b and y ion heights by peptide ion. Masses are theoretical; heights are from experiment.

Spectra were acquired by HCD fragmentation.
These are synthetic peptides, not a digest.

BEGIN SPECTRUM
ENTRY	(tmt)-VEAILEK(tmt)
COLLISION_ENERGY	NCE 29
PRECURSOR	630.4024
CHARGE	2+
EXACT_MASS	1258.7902
         No.  mass/charge      rel_int          ion
---------------------------------------------------
           1      329.239           46           b1
           2      376.276          100           y1
           3      458.281           56           b2
           4      505.318           38           y2
           5      529.318           47           b3
           6      618.402           58           y3
           7      642.402           56           b4
           8      731.486           19           y4
           9      755.486           15           b5
          10      802.524           55           y5
          11      884.529           51           b6
          12      931.566           63           y6
END SPECTRUM

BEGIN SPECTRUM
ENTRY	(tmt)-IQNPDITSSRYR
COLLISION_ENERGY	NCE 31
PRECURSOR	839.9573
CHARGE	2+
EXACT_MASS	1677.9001
         No.  mass/charge      rel_int          ion
---------------------------------------------------
           1      175.119            9           y1
           2      343.254           27           b1
           3      471.313           27           b2
           4      585.356           36           b3
           5      752.901           18      b11(2+)
           6      769.395            9           y6
           7      797.435          100           b5
           8      882.479           73           y7
           9      910.520            9           b6
          10     1094.559           27           y9
          11     1336.660           18          y11
          12     1504.796           18          b11
END SPECTRUM

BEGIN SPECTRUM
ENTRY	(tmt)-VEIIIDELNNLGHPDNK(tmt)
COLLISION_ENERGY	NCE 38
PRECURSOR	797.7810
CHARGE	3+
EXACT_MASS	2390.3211
         No.  mass/charge      rel_int          ion
---------------------------------------------------
           1      329.239            9           b1
           2      351.703            8       y4(2+)
           3      376.276            7           y1
           4      420.232           10       y5(2+)
           5      448.743            5       y6(2+)
           6      458.281           16           b2
           7      490.319           33           y2
           8      505.285            3       y7(2+)
           9      562.307            2       y8(2+)
          10      571.365           21           b3
          11      605.346            9           y3
          12      619.328            1       y9(2+)
          13      675.870            1      y10(2+)
          14      684.449           30           b4
          15      702.398          100           y4
          16      797.533           16           b5
          17      839.457            4           y5
          18      845.472            2      b13(2+)
          19      896.479           11           y6
          20      912.560           18           b6
          21     1009.563            2           y7
          22     1041.603           17           b7
          23     1123.606            1           y8
          24     1154.687            5           b8
          25     1237.649            1           y9
          26     1268.730            3           b9
          27     1382.773            2          b10
          28     1495.857            1          b11
          29     1552.878            1          b12
END SPECTRUM

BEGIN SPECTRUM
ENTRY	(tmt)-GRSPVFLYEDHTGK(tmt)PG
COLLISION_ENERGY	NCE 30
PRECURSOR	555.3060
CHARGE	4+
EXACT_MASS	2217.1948
         No.  mass/charge      rel_int          ion
---------------------------------------------------
           1      173.092           15           y2
           2      222.150            3       b2(2+)
           3      265.666            4       b3(2+)
           4      344.713            4       y5(2+)
           5      413.243           11       y6(2+)
           6      470.756           13       y7(2+)
           7      493.803            7       b7(2+)
           8      510.935           33      b11(3+)
           9      530.350            5           y3
          10      535.277            8       y8(2+)
          11      544.617           19      b12(3+)
          12      563.625            8      b13(3+)
          13      575.335            5       b8(2+)
          14      587.371           43           y4
          15      616.809            3       y9(2+)
          16      639.856           30       b9(2+)
          17      682.711           13      b14(3+)
          18      688.419           34           y5
          19      697.369          100      b10(2+)
          20      746.885            6      y11(2+)
          21      765.899            9      b11(2+)
          22      844.946            3      y13(2+)
END SPECTRUM

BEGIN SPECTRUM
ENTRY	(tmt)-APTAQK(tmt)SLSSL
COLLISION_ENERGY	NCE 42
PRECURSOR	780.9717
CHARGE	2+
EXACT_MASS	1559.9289
         No.  mass/charge      rel_int          ion
---------------------------------------------------
           1      132.102            1           y1
           2      219.134            3           y2
           3      301.207          100           b1
           4      398.260            5           b2
           5      499.308           12           b3
           6      528.334           11       b6(2+)
           7      570.345           13           b4
           8      571.850           14       b7(2+)
           9      628.392            6       b8(2+)
          10      630.872            1      y10(2+)
          11      671.908            4       b9(2+)
          12      698.403           12           b5
          13      715.424           10      b10(2+)
          14      863.540           11           y6
          15      991.599            5           y7
          16     1062.636            5           y8
          17     1163.683            3           y9
          18     1260.736           14          y10
END SPECTRUM

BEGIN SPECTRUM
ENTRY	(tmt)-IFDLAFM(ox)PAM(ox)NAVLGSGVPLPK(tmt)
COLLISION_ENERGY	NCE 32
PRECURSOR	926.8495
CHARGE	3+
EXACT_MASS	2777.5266
         No.  mass/charge      rel_int          ion
---------------------------------------------------
           1      343.254            5           b1
           2      376.276           18           y1
           3      473.328           84           y2
           4      586.413            3           y3
           5      605.350            8           b3
           6      683.465          100           y4
           7      718.434            5           b4
           8      782.534            5           y5
           9      789.471           18           b5
          10      839.555            5           y6
          11      926.587            5           y7
          12      936.539           24           b6
          13      983.609           18           y8
          14     1083.575           61           b7
          15     1096.693            8           y9
          16     1195.761            5          y10
          17     1251.665            8           b9
          18     1398.700            5          b10
END SPECTRUM